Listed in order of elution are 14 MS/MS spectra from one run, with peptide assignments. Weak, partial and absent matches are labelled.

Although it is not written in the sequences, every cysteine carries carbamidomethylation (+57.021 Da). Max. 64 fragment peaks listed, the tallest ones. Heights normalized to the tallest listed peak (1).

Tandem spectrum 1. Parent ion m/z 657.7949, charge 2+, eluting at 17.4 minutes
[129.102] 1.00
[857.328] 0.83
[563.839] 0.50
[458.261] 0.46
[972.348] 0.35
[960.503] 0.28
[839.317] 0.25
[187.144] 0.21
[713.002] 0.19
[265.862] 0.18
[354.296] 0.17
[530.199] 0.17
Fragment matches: y8+ (857.328), b4+ (458.261), y9+ (972.348), y8-H2O+ (839.317), a2+ (187.144)
ID: LTKDPADDDHTS
Confidence in the match: tentative
Observed mass: 1313.575 Da

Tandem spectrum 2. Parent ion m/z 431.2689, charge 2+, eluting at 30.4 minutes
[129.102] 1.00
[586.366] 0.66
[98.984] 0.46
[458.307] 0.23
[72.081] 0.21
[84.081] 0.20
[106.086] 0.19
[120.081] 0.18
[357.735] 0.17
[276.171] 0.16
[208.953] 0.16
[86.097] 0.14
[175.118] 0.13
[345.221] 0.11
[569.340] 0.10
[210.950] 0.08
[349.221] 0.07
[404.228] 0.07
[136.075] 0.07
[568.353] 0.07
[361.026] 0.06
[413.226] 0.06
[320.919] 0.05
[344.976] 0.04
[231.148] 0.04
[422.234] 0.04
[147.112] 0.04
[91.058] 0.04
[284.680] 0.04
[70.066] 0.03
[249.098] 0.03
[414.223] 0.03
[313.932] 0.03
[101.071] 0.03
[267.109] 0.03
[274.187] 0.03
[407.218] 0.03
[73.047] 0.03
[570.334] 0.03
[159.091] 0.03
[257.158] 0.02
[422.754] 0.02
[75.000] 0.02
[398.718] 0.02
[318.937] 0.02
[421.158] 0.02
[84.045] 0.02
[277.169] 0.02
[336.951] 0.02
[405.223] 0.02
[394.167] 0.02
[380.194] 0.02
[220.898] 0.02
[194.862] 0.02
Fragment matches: y5+ (586.366), y4+ (458.307), V immonium (72.081), K-NH3 immonium (84.081), F immonium (120.081), y6++ (357.735), b2+ (276.171), L/I immonium (86.097), y1+ (175.118), y3+ (345.221), y5-NH3+ (569.340), y6-NH3++ (349.221), b3+ (404.228), Q immonium (101.071), y2+ (274.187), b5-H2O+ (570.334), y2-NH3+ (257.158), p-NH3++ (422.754), Q-NH3 immonium (84.045)
ID: FKQLAVR
Confidence in the match: firm
Mods: none; Molecular formula: C40H68N12O9; Error: +0.0 ppm; Share of listed intensity explained: 47%; Backbone bonds with an ion: 6 of 6; Observed mass: 860.523 Da

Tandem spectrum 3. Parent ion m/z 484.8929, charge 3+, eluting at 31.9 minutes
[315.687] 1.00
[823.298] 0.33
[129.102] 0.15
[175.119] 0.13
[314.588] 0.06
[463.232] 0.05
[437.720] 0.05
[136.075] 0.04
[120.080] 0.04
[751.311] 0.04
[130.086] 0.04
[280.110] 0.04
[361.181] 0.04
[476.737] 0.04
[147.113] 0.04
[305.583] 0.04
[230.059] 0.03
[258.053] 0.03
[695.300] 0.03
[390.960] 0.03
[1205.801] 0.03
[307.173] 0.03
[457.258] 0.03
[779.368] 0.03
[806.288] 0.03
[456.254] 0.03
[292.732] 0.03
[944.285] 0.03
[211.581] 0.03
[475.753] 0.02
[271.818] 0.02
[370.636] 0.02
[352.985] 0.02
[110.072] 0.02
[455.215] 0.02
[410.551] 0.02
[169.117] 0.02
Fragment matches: y5++ (315.687), b6+ (823.298), y1+ (175.119), y7++ (437.720), F immonium (120.080), a2+ (280.110), y3+ (361.181), y5-NH3++ (307.173), int(DLRA) (456.254)
ID: CFRDEDLRADR
Confidence in the match: good
Mods: only the fixed ones; Molecular formula: C58H93N21O21S; Error: -0.5 ppm; Share of listed intensity explained: 63%; Backbone bonds with an ion: 4 of 10; Observed mass: 1451.657 Da

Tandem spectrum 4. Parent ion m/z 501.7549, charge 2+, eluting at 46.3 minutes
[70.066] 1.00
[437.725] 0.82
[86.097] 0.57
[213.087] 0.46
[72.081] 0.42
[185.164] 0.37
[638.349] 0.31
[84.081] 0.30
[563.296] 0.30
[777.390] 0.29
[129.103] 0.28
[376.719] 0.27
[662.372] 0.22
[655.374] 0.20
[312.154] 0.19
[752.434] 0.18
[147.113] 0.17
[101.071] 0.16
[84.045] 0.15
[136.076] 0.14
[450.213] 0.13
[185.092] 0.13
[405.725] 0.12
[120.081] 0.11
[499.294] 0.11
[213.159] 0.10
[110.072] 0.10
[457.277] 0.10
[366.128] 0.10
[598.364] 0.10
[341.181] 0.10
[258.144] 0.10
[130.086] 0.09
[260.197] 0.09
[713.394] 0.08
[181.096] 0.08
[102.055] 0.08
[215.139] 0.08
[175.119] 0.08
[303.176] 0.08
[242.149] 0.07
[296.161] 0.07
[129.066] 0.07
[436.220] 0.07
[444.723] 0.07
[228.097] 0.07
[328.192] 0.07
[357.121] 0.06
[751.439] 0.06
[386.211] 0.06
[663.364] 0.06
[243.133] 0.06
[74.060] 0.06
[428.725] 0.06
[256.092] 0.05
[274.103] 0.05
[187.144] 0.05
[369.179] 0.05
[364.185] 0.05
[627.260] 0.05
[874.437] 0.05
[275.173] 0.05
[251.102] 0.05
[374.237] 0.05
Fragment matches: P immonium (70.066), y7++ (437.725), L/I immonium (86.097), int(PD) (213.087), V immonium (72.081), int(VL-CO) (185.164), y4+ (563.296), y6+ (777.390), y5+ (662.372), int(PDV) (312.154), a2+ (101.071), Q-NH3 immonium (84.045), y3+ (450.213), int(PD-CO) (185.092), y7-CH4SO++ (405.725), y4-CH4SO+ (499.294), int(VL) (213.159), y5-CH4SO+ (598.364), y6-CH4SO+ (713.394), y1+ (175.119), y2+ (303.176), b2+ (129.066), y3-CH4SO+ (386.211), y7-H2O++ (428.725), y7+ (874.437)
ID: GAPDVLM[Oxidation]QR
Confidence in the match: firm
Mods: oxidation on M7; Molecular formula: C41H71N13O14S; Error: -1.2 ppm; Share of listed intensity explained: 60%; Backbone bonds with an ion: 7 of 8; Observed mass: 1001.495 Da

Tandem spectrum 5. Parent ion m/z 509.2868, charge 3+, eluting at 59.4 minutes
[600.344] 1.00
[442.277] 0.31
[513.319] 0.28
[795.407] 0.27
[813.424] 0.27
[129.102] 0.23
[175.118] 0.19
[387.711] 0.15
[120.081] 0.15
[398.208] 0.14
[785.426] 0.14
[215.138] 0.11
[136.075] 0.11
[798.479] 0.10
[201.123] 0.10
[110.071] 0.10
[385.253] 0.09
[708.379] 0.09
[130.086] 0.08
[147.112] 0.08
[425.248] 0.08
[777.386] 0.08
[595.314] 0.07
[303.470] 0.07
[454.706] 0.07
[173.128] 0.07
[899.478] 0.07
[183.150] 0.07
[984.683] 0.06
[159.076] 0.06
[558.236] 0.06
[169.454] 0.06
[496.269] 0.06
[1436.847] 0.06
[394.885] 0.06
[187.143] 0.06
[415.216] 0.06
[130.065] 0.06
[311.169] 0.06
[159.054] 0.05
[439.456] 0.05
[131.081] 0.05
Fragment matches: y6+ (600.344), y4+ (442.277), y5+ (513.319), b7-H2O+ (795.407), b7+ (813.424), y1+ (175.118), b7-H2O++ (398.208), a7+ (785.426), int(SI) (201.123), y3+ (385.253), b6-H2O+ (708.379), y4-NH3+ (425.248), b5-NH3+ (595.314), int(SI-CO) (173.128), int(SA) (159.076), int(SA-CO) (131.081)
ID: ENIRVNSISAGPIR
Confidence in the match: good
Mods: none; Molecular formula: C64H112N22O21; Error: +0.9 ppm; Share of listed intensity explained: 60%; Backbone bonds with an ion: 6 of 13; Observed mass: 1524.839 Da

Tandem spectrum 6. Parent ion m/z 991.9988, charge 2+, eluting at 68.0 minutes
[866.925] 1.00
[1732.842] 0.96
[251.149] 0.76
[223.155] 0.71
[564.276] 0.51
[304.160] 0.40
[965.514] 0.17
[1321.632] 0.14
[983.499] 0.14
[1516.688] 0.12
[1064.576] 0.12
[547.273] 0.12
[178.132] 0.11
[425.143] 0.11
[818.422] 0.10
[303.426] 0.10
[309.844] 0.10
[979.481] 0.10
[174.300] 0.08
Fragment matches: y15++ (866.925), y15+ (1732.842), b2+ (251.149), a2+ (223.155), y2+ (304.160), y8+ (965.514), p-NH3++ (983.499), y9+ (1064.576), y4+ (547.273), y7+ (818.422)
ID: HLPAQDEQVFSAIKDER
Confidence in the match: good
Mods: none; Molecular formula: C86H135N25O29; Error: -1.4 ppm; Share of listed intensity explained: 77%; Backbone bonds with an ion: 6 of 16; Observed mass: 1981.983 Da

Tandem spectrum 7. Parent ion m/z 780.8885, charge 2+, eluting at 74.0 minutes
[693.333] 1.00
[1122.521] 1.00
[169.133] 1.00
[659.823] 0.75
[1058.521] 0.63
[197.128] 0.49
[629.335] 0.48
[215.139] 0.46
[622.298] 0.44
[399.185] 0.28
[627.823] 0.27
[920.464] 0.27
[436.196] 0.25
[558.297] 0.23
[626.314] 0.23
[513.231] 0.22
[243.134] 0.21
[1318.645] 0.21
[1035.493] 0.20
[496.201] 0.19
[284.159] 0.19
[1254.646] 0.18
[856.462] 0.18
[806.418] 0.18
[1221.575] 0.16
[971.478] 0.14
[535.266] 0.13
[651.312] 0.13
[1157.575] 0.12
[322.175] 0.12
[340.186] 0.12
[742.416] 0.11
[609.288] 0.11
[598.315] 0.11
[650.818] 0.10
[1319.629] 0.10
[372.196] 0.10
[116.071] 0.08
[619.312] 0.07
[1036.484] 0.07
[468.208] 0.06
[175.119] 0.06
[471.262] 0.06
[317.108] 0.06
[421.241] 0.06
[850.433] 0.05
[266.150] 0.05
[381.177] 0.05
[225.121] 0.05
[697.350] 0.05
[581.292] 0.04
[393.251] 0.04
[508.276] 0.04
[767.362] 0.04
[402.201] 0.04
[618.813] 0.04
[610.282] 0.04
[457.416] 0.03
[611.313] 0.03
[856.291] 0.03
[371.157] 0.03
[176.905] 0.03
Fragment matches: y6+ (693.333), y10+ (1122.521), int(PV-CO) (169.133), y12++ (659.823), y10-CH4SO+ (1058.521), int(PV) (197.128), y6-CH4SO+ (629.335), a2+ (215.139), y5+ (622.298), int(PVSD) (399.185), y12-CH4SO++ (627.823), y8+ (920.464), y3+ (436.196), y5-CH4SO+ (558.297), int(PVSDNI) (626.314), int(PVSDN) (513.231), b2+ (243.134), y12+ (1318.645), y9+ (1035.493), int(PVS) (284.159), y12-CH4SO+ (1254.646), y8-CH4SO+ (856.462), y7+ (806.418), y4+ (535.266), y12-NH3++ (651.312), b3-H2O+ (322.175), b3+ (340.186), y7-CH4SO+ (742.416), y12-H2O++ (650.818), y3-CH4SO+ (372.196), y1+ (175.119), int(SDN) (317.108), b4-H2O+ (421.241), b8-H2O+ (850.433), int(PVS-H2O) (266.150), b2-H2O+ (225.121), b5-H2O+ (508.276)
ID: ELPVSDNIASVNM[Oxidation]R
Confidence in the match: firm
Mods: oxidation on M13; Molecular formula: C64H109N19O24S; Error: +0.7 ppm; Share of listed intensity explained: 86%; Backbone bonds with an ion: 11 of 13; Observed mass: 1559.762 Da

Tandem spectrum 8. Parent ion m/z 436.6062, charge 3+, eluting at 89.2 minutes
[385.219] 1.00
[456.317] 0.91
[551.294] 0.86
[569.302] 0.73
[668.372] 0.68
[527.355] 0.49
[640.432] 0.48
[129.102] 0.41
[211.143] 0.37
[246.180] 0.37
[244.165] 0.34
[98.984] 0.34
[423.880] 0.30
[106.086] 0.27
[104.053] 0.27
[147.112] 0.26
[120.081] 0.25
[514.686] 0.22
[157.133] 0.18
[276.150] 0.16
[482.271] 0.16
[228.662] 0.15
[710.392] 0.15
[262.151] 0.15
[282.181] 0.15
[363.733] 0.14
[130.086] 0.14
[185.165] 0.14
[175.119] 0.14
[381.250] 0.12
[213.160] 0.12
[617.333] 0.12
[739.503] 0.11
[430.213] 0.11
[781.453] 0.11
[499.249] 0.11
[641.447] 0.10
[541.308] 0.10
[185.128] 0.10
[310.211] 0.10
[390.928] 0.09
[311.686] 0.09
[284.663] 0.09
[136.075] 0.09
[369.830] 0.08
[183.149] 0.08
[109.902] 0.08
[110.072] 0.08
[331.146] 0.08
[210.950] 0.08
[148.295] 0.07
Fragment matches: b3+ (385.219), y4+ (456.317), b5-H2O+ (551.294), b5+ (569.302), b6+ (668.372), y5+ (527.355), y6+ (640.432), y1-H2O+ (129.102), int(PL) (211.143), y2+ (246.180), y1+ (147.112), int(LA-CO) (157.133), b5-H2O++ (276.150), b4+ (482.271), y4++ (228.662), int(LAP) (282.181), y1-NH3+ (130.086), int(VL-CO) (185.165), int(VLAP) (381.250), int(VL) (213.160), y7+ (739.503), b7+ (781.453), a5+ (541.308), int(LA) (185.128), int(PLV) (310.211), int(PL-CO) (183.149)
ID: RIDPSVLAPLVK
Confidence in the match: firm
Mods: none; Molecular formula: C60H106N16O16; Error: -0.4 ppm; Share of listed intensity explained: 69%; Backbone bonds with an ion: 8 of 11; Observed mass: 1306.797 Da

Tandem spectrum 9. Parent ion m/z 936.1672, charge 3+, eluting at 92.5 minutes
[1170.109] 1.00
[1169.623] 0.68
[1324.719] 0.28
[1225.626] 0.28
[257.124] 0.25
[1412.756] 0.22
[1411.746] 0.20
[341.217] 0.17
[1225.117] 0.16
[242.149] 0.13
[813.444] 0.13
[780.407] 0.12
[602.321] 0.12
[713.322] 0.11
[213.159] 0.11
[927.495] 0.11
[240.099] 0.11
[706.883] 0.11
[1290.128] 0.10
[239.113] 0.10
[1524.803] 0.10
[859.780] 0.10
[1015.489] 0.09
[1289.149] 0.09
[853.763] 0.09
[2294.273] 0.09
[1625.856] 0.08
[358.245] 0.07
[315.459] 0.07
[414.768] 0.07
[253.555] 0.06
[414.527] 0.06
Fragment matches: y21++ (1169.623), y12+ (1324.719), y22-NH3++ iso1 (1225.626), y13+ iso1 (1412.756), y13+ (1411.746), b3+ (341.217), y22-NH3++ (1225.117), y15++ (813.444), y5+ (602.321), int(PNCLEV) (713.322), b2+ (213.159), y17++ (927.495), y23-NH3++ (1289.149), y15+ (1625.856)
ID: VLQQPNCLEVTISPNGNKIVVQAER
Confidence in the match: good
Mods: only the fixed ones; Molecular formula: C120H204N36O39S; Error: -0.3 ppm; Share of listed intensity explained: 50%; Backbone bonds with an ion: 8 of 24; Observed mass: 2805.480 Da

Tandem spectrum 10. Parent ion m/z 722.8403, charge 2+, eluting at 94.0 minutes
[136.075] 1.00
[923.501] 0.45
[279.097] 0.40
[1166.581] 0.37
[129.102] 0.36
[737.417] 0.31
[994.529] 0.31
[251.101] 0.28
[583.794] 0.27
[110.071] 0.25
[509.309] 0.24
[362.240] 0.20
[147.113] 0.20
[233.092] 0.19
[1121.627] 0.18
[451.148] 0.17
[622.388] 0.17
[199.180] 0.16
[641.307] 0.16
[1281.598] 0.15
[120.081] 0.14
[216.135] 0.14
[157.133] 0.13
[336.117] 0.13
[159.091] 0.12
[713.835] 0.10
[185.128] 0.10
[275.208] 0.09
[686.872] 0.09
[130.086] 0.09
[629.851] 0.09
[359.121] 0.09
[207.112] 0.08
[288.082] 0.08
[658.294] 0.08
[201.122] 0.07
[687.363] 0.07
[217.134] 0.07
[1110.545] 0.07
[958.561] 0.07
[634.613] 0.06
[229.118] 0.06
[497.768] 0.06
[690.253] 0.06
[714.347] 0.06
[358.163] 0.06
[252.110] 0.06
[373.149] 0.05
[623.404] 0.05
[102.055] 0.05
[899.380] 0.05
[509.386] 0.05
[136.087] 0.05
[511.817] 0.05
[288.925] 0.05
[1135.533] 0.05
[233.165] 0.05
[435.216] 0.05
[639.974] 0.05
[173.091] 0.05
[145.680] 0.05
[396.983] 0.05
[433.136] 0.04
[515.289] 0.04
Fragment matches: Y immonium (136.075), y7+ (923.501), b2+ (279.097), y10+ (1166.581), y1-H2O+ (129.102), y6+ (737.417), y8+ (994.529), a2+ (251.101), y10++ (583.794), y4+ (509.309), y3+ (362.240), y1+ (147.113), b4+ (451.148), y5+ (622.388), y11++ (641.307), y11+ (1281.598), F immonium (120.081), int(SK) (216.135), b3+ (336.117), W immonium (159.091), p-H2O++ (713.835), y2+ (275.208), y1-NH3+ (130.086), int(DGDA) (359.121), int(DGD) (288.082), int(DI-CO) (201.122), int(DI) (229.118), y8++ (497.768), b6-H2O+ (690.253), int(DAW) (373.149), b4-H2O+ (433.136)
ID: YDGDAWDIFSKK
Confidence in the match: firm
Mods: none; Molecular formula: C67H93N15O21; Error: -0.7 ppm; Share of listed intensity explained: 71%; Backbone bonds with an ion: 11 of 11; Observed mass: 1443.666 Da

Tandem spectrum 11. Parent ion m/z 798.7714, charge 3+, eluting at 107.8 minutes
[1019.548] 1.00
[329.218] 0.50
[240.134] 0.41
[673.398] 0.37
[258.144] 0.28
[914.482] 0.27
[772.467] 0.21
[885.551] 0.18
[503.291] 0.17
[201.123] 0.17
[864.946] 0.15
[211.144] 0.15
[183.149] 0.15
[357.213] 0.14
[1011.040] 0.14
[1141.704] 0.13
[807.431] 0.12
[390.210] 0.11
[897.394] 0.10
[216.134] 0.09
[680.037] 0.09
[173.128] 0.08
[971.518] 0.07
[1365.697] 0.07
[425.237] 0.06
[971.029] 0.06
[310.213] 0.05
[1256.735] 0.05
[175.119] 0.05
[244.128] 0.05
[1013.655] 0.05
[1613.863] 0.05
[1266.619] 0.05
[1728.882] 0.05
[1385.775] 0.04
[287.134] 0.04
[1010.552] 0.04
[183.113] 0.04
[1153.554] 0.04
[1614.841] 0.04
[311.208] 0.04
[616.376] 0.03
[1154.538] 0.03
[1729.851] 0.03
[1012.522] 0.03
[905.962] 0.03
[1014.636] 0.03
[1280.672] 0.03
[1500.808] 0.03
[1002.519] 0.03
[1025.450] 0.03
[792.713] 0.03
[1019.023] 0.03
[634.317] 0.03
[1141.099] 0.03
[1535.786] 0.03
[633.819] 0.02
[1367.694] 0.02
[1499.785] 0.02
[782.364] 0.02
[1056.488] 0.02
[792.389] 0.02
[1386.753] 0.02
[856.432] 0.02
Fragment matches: y18++ (1019.548), a4+ (329.218), b3-H2O+ (240.134), y6+ (673.398), b3+ (258.144), y16++ (914.482), y7+ (772.467), y8+ (885.551), y4+ (503.291), b2+ (201.123), y15++ (864.946), int(PI) (211.144), int(PI-CO) (183.149), b4+ (357.213), y18-NH3++ (1011.040), y10+ (1141.704), y14++ (807.431), y3+ (390.210), a2+ (173.128), int(PIVD) (425.237), y17++ (971.029), int(VPI) (310.213), y11+ (1256.735), y1+ (175.119), int(SGV) (244.128), y9+ (1013.655), y14+ (1613.863), y15+ (1728.882), y12+ (1385.775), y18-H2O++ (1010.552), b2-H2O+ (183.113), y5+ (616.376), y16-NH3++ (905.962), y21++ (1141.099), y15-NH3++ (856.432)
ID: ISGVPIVDNNEDQKLVGIITNR
Confidence in the match: firm
Mods: none; Molecular formula: C103H176N30O35; Error: +0.4 ppm; Share of listed intensity explained: 83%; Backbone bonds with an ion: 19 of 21; Observed mass: 2393.292 Da

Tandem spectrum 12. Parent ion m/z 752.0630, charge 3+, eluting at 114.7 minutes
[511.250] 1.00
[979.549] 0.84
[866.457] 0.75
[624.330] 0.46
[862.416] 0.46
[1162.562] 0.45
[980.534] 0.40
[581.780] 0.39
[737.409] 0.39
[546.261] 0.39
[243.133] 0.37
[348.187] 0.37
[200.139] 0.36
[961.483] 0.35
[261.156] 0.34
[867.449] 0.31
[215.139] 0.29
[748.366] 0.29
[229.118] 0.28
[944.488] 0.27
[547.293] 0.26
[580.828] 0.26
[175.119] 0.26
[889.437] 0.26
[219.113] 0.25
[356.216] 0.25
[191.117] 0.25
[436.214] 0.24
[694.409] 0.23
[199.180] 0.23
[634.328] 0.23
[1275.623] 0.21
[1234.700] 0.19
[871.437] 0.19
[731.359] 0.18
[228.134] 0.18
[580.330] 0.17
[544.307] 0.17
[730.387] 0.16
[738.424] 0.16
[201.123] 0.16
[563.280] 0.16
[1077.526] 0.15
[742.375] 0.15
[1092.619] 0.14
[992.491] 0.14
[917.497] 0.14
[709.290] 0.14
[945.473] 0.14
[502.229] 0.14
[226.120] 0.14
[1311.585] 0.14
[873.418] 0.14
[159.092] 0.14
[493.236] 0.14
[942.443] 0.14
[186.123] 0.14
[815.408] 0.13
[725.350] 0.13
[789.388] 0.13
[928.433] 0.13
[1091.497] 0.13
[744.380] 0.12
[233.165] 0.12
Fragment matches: y4+ (511.250), y8+ (979.549), y7+ (866.457), y5+ (624.330), b11+ (1162.562), b11++ (581.780), y6+ (737.409), b10++ (546.261), int(IE) (243.133), y3+ (348.187), y2+ (261.156), int(IE-CO) (215.139), b8+ (889.437), b2+ (219.113), int(IIE) (356.216), a2+ (191.117), b8-H2O++ (436.214), b12+ (1275.623), y11+ (1234.700), b8-H2O+ (871.437), b5+ (563.280), y9+ (1092.619), b17-NH3++ (945.473), b9-NH3++ (502.229), int(PQ) (226.120), y4-H2O+ (493.236), b10+ (1091.497)
ID: FAEKSPQTMAAIIELLYSNK
Confidence in the match: firm
Mods: none; Molecular formula: C102H164N24O31S; Error: -1.9 ppm; Share of listed intensity explained: 54%; Backbone bonds with an ion: 13 of 19; Observed mass: 2253.167 Da

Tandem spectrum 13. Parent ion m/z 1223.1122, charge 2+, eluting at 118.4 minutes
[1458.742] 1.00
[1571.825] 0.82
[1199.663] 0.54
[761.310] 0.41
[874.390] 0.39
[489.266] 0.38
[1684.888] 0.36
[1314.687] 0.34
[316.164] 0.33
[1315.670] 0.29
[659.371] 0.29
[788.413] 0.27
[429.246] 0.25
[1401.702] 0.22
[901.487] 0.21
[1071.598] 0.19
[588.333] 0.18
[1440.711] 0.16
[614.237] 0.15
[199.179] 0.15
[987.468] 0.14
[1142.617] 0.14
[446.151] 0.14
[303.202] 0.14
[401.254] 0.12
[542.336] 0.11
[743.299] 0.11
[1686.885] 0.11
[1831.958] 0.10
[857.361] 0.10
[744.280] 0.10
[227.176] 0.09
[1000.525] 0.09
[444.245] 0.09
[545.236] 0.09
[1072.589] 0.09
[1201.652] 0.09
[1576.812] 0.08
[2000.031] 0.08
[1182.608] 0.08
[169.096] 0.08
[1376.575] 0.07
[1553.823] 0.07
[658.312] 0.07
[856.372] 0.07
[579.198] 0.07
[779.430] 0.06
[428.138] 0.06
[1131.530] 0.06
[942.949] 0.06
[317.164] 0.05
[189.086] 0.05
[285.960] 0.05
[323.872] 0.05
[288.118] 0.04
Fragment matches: y16+ (1458.742), y17+ (1571.825), y13+ (1199.663), b7+ (761.310), b8+ (874.390), y5+ (489.266), y18+ (1684.888), y14+ (1314.687), int(PAF) (316.164), y7+ (659.371), y8+ (788.413), int(PAFI) (429.246), y15+ (1401.702), y9+ (901.487), y11+ (1071.598), y6+ (588.333), y16-H2O+ (1440.711), b6+ (614.237), int(IL-CO) (199.179), b9+ (987.468), b4+ (446.151), y3+ (303.202), int(PAFIL) (542.336), b7-H2O+ (743.299), y19+ (1831.958), b8-NH3+ (857.361), b7-NH3+ (744.280), int(IL) (227.176), y21++ (1000.525), int(PA) (169.096), y17-H2O+ (1553.823), b8-H2O+ (856.372), b4-H2O+ (428.138), b11+ (1131.530), a2+ (189.086)
ID: SENDPAFILGSDGAGIIEAVGEGVK
Confidence in the match: firm
Mods: none; Molecular formula: C106H169N27O39; Error: +1.1 ppm; Share of listed intensity explained: 82%; Backbone bonds with an ion: 15 of 24; Observed mass: 2444.210 Da

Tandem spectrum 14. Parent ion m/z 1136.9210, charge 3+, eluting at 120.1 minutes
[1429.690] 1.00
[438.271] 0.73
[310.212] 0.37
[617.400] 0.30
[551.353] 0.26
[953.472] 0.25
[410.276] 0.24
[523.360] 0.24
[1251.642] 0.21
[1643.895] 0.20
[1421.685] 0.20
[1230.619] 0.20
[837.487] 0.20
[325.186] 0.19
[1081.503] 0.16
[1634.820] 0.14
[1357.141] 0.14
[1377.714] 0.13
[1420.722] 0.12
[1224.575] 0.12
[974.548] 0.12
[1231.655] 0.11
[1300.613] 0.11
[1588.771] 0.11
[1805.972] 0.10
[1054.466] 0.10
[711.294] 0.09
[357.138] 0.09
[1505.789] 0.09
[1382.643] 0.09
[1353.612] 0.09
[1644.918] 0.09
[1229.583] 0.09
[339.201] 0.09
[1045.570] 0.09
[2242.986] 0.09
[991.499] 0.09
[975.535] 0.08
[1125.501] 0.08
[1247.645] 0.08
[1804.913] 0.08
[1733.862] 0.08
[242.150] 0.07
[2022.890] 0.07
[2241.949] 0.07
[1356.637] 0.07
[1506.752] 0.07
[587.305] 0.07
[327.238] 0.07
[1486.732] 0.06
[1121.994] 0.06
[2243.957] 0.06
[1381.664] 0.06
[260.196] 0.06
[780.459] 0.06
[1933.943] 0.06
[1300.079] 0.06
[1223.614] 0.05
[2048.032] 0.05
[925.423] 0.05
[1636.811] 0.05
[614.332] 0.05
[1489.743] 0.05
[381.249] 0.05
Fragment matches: y27++ (1429.690), b5+ (438.271), int(IPV) (310.212), y5+ (617.400), b6+ (551.353), a5+ (410.276), a6+ (523.360), y23++ (1251.642), y7+ (837.487), y14+ (1634.820), y12+ (1377.714), y27-H2O++ (1420.722), y8+ (974.548), y24-NH3++ (1300.613), int(PGSD) (357.138), y13+ (1505.789), b4+ (339.201), y9+ (1045.570), y16+ (1804.913), b3+ (242.150), y2+ (260.196), y6+ (780.459), y17+ (1933.943)
ID: AGIPVIPGSDGPAETLEAVEQFGQAHGYPFIIK
Confidence in the match: firm
Mods: none; Molecular formula: C157H238N38O47; Error: +0.3 ppm; Share of listed intensity explained: 55%; Backbone bonds with an ion: 16 of 32; Observed mass: 3407.741 Da

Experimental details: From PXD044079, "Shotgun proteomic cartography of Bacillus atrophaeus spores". This one is from Bacillus atrophaeus ATCC 9372. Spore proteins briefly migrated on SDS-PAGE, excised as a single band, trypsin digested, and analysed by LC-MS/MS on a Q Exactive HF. The digest was prepared with trypsin. Instrument | Q Exactive HF.